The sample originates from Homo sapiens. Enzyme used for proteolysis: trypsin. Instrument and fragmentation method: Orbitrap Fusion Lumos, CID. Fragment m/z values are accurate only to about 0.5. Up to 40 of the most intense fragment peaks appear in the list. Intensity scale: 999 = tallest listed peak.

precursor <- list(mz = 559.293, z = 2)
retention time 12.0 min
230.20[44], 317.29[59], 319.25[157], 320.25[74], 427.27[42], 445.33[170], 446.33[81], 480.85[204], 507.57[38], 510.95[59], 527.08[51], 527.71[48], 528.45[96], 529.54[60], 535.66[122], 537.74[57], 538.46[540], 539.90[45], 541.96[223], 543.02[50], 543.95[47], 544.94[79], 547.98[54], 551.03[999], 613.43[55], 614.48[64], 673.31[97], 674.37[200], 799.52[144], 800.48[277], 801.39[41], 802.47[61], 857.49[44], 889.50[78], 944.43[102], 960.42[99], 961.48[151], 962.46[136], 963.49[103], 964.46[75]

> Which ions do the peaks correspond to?
m/z 319.25: y3 +GSR
m/z 673.31: y7
m/z 317.29: b1 +(+229.16)-S
m/z 445.33: b2 +Q
m/z 613.43: b4 +PA
m/z 799.52: b6 +GE
m/z 427.27: b2-H2O

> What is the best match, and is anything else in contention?
(+229.16)-SQPAGEGSR, very strong, 98%